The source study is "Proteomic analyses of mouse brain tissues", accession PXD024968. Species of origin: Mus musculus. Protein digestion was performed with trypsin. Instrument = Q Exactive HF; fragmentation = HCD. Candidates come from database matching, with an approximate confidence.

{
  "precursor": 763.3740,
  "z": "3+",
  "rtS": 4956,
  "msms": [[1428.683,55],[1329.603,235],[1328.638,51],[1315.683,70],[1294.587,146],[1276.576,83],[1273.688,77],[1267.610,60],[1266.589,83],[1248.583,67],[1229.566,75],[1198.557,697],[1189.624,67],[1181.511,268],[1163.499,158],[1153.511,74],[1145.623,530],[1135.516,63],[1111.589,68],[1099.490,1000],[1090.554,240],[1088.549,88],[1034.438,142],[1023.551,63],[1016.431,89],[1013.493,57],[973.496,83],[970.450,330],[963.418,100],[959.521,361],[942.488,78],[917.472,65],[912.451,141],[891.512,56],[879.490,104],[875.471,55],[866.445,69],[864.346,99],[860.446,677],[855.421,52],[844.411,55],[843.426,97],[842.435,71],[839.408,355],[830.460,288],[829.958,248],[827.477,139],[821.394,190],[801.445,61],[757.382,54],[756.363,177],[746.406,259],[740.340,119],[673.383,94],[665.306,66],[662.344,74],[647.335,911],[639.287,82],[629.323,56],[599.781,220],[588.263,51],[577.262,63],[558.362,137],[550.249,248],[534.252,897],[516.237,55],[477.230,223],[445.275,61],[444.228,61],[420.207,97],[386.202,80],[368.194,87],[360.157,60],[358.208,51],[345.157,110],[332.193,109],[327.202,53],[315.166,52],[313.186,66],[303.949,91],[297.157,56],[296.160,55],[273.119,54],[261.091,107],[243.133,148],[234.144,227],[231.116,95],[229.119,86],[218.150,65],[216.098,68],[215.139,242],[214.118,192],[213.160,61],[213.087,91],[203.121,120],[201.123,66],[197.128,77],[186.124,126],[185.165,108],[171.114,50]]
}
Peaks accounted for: 234.14 -> y2 +SK, 420.21 -> y4 +GE, 477.23 -> y5 +G, 534.25 -> y6 +G, 647.34 -> y7 +L, 746.41 -> y8 +V, 860.45 -> y9 +N, 959.52 -> y10 +V, 1090.55 -> y11 +M, 1189.62 -> y12 +V, 639.29 -> b6, 740.34 -> b7 +T, 839.41 -> b8 +V, 970.45 -> b9 +M, 1099.49 -> b10 +E, 550.25 -> b10(2+), 1198.56 -> b11 +V, 599.78 -> b11(2+), 1329.60 -> b12 +M, 665.31 -> b12(2+), 1428.68 -> b13 +V, 821.39 -> b15(2+) +NV, 516.24 -> y6-18, 629.32 -> y7-18, 315.17 -> y7-18(2+), 842.44 -> y9-18, 843.43 -> y9-17, 942.49 -> y10-17, 171.11 -> LG internal, 185.17 -> VL-28 internal, 186.12 -> VN-28 internal, 201.12 -> TV internal, 203.12 -> VM-28 internal, 213.16 -> VL internal, 214.12 -> VN internal, 229.12 -> EV internal, 231.12 -> VM internal, 261.09 -> ME internal, 313.19 -> VNV internal, 327.20 -> NVL internal, 345.16 -> MVN internal, 360.16 -> VME internal, 444.23 -> VMVN internal
Ranking:
1. ALGMHETVMEVMVNVLGGGESK [0.99]
Modifications: none
Molecular formula: C96H162N26O32S3
Mass error: -0.4 ppm
Explained intensity: 61%
Bond coverage: 14 of 21
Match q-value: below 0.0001
Neutral mass: 2287.100 Da
Probably mixed in: WGEAGAEYVVESTGVFTTMEK (3+), giving 756.36 -> y6, 864.35 -> b8, 912.45 -> y8, 963.42 -> b9, 1013.49 -> y9, 1229.57 -> y11, 1328.64 -> y12